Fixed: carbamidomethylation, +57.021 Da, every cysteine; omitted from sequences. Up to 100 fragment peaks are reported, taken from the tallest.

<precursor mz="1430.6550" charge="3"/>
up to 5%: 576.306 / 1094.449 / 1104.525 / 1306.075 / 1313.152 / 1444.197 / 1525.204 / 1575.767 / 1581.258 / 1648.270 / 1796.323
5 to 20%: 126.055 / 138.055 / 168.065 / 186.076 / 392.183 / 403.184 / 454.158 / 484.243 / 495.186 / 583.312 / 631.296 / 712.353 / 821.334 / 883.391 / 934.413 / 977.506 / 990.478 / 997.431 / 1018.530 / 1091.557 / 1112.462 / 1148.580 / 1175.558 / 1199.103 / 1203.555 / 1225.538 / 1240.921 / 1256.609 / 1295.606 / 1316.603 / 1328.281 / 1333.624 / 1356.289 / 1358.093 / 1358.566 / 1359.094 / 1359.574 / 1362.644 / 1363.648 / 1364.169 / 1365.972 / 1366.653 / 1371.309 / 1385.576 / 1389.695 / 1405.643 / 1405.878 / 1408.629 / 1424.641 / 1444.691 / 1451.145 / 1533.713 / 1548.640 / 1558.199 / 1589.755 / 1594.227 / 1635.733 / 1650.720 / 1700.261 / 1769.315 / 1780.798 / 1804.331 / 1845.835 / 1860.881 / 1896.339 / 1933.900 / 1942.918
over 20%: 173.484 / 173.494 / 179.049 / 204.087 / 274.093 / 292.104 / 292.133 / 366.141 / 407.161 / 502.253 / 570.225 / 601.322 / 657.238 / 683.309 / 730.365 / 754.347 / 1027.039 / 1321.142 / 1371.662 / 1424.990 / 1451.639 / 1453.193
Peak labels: {"179.049": "y1", "292.133": "y2", "392.183": "internal-LYD", "403.184": "b4", "407.161": "y3", "484.243": "b5-H2O", "502.253": "b5", "570.225": "y4", "583.312": "b6-H2O", "601.322": "b6", "683.309": "y5", "712.353": "b7-H2O", "730.365": "b7", "754.347": "y6", "883.391": "y7", "977.506": "b18(2+)", "990.478": "b9", "997.431": "y8", "1018.530": "b19-NH3(2+)", "1027.039": "b19(2+)", "1091.557": "b20(2+)", "1094.449": "y9-H2O", "1104.525": "b10", "1112.462": "y9", "1148.580": "b21(2+)", "1175.558": "b11", "1199.103": "b22(2+)", "1225.538": "y10", "1256.609": "b23(2+)", "1321.142": "b24(2+)", "1358.093": "y22(2+)", "1371.662": "b25(2+)", "1385.576": "y11", "1389.695": "b13", "1424.641": "parent-H2O(3+)", "1424.990": "parent-NH3(3+)", "1444.197": "b26-H2O(2+)", "1444.691": "b26-NH3(2+)", "1451.145": "y24(2+)", "1451.639": "y24(2+) 13C", "1453.193": "b26(2+)", "1548.640": "y12", "1558.199": "y26(2+)", "1589.755": "b28(2+)", "1780.798": "y30(2+)", "1804.331": "b32(2+)", "1860.881": "b33(2+)", "1933.900": "b34-NH3(2+)"}
Proposed sequence: VSDTVVEPYNATLSVHQLVENTDETYCIDNEALYDIC (very high)
Modifications: only the fixed ones | Formula: C184H281N45O69S2 | Calculated monoisotopic mass: 4288.9304 Da | Error: +3.0 ppm | Share of listed intensity explained: 61% | Measured neutral mass: 4288.943 Da | Peptide ends: one end was not made by the enzyme | Residues whose order the peaks leave open: V1-T4, P8-Y9, T12-L13, S14-V15, H16-L18

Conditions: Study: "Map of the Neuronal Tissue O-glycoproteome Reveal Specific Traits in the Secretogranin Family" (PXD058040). This one is from Homo sapiens. Recorded for this sample: strain: SH-SY5Y; material: conditioned culture medium (secretome); genotype: wild type; medium: serum-free RPMI. Proteins were digested with trypsin. MS2 spectra: HCD, acquired on Orbitrap Fusion.